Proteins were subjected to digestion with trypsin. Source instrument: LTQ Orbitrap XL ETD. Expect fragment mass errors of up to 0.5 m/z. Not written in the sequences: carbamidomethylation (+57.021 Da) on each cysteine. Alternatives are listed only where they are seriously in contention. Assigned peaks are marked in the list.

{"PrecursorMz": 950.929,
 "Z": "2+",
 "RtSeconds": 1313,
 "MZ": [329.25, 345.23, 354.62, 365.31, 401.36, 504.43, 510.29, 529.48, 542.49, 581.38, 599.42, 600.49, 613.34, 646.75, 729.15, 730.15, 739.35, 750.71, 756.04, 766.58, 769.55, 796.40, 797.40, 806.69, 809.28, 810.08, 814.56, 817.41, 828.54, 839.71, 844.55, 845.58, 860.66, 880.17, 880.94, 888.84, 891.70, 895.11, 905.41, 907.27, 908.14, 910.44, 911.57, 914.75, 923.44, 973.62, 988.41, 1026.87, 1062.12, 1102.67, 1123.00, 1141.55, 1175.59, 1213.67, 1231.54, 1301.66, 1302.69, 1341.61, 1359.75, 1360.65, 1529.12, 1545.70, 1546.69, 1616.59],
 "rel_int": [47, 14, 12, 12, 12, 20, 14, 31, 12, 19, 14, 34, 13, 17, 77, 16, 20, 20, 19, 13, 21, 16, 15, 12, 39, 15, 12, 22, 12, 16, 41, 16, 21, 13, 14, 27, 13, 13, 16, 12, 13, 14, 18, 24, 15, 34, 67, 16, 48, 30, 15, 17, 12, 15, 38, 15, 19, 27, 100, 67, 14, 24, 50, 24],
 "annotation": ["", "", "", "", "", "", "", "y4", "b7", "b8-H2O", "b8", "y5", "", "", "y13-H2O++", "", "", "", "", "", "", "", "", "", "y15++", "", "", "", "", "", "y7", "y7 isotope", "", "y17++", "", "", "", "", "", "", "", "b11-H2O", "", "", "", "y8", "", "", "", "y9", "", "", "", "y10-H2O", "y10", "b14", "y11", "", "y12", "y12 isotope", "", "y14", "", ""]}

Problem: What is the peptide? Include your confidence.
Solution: AAAAAADGAEEEDEAPREK
Assignment confidence: 0.99

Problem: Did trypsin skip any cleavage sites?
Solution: Uncut after R17; total 1.

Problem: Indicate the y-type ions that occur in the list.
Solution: y4, y5, y7, y8, y9, y10, y11, y12, y14, y15 and y17.

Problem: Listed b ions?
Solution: b7, b8 and b14.

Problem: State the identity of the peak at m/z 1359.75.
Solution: m/z 1359.75 corresponds to y12, i.e. the last 12 residues (GAEEEDEAPREK), charge 1+.